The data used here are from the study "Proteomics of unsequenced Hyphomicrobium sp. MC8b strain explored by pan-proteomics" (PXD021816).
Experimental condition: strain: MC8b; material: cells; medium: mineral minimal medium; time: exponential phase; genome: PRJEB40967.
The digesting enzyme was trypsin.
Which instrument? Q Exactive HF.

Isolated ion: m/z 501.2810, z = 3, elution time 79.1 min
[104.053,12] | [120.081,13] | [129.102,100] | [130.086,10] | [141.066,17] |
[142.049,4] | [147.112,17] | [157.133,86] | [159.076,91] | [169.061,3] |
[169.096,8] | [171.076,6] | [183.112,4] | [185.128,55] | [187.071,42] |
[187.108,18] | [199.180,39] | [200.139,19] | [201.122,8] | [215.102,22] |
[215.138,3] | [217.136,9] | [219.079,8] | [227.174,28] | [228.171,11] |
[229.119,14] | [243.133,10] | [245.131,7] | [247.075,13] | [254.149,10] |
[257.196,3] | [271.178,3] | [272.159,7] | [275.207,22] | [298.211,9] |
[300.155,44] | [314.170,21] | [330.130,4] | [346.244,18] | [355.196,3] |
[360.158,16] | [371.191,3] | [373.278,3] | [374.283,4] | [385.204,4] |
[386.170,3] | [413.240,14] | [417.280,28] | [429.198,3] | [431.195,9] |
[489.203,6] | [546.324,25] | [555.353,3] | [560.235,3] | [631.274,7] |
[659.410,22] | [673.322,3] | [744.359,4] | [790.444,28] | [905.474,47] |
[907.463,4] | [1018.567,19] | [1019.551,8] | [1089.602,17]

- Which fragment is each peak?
  y1 +K = 147.11 | y2 +K = 275.21 | y3 +A = 346.24 | y4 +A = 417.28 | y5 +E = 546.32 | y6 +I = 659.41 | y7 +M = 790.44 | y8 +D = 905.47 | y9 +L = 1018.57 | y10 +A = 1089.60 | b2 +DA = 187.07 | b3 +I = 300.16 | b4 +L = 413.24 | y1-H2O = 129.10 | y1-NH3 = 130.09 | y2-H2O = 257.20 | b2-H2O = 169.06 | a2 = 159.08 | a3 = 272.16 | internal AI-CO = 157.13 | internal AI = 185.13 | internal IL-CO = 199.18 | internal AK = 200.14 | internal LD-CO = 201.12 | internal IE-CO = 215.14 | internal MI-CO = 217.14 | internal DM-CO = 219.08 | internal IL = 227.17 | internal LD = 229.12 | internal IE = 243.13 | internal MI = 245.13 | internal DM = 247.08 | internal AAK = 271.18 | internal AIL = 298.21 | internal IEA = 314.17 | internal LDM = 360.16 | internal IEAA = 385.20 | internal ALDM = 431.20 | internal DMIE = 489.20 | immonium M = 104.05

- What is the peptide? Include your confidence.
  DAILALDMIEAAKK
Match confidence: very high

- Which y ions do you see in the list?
  y1, y2, y3, y4, y5, y6, y7, y8, y9 and y10.

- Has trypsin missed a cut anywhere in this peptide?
  Total missed: 1 (after K13).

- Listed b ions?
  b2, b3 and b4.

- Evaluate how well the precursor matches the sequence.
  m/z (calc) = 501.2813; error = -0.7 ppm.